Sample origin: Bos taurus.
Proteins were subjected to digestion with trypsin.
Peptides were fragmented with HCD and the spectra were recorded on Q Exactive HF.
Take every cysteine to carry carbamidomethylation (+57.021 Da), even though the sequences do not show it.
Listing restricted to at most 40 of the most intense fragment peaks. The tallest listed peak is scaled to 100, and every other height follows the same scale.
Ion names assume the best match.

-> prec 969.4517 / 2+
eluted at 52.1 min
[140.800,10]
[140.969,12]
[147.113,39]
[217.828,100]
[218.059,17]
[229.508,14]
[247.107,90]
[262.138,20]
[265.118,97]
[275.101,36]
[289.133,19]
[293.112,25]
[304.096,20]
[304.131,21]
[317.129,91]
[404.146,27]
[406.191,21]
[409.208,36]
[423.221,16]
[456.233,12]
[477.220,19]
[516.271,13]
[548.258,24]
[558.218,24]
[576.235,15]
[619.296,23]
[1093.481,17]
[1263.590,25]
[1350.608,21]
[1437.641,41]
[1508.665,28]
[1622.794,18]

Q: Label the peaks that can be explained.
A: 406.191 (y3 +CAR); 477.220 (y4 +A); 548.258 (y5 +A); 619.296 (y6 +A); 1093.481 (y10); 1263.590 (y12 +GL); 1350.608 (y13 +S); 1437.641 (y14 +S); 1508.665 (y15 +A); 218.059 (b2 +CG); 317.129 (b3 +V); 289.133 (a3)

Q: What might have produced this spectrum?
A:
1) CGVLASSGLCQSVAAACAR, probability 0.99

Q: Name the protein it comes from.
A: Microfibrillar-associated protein 2 (MFAP2, P27424), residues 160 to 178.

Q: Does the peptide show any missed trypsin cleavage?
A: It has none.